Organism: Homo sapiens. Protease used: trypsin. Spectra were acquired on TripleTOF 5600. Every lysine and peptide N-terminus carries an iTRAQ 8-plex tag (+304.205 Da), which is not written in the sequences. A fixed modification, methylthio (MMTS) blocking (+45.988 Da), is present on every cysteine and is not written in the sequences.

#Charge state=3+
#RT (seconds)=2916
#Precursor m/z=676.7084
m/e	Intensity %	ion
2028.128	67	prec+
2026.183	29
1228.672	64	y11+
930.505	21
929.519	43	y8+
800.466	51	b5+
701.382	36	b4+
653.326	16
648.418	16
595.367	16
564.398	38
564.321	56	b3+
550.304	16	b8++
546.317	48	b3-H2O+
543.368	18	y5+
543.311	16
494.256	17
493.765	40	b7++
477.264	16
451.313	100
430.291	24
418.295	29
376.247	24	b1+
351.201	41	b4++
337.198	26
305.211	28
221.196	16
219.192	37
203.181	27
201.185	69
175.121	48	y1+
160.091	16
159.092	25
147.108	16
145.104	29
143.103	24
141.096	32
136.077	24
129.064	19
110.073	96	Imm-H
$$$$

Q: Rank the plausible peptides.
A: ATSHVGEIEQELALAR (99%)

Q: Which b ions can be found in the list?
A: b1, b3, b4, b5, b7 and b8.

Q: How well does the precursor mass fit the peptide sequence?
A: Theoretical m/z = 676.7058, thus error = +3.9 ppm.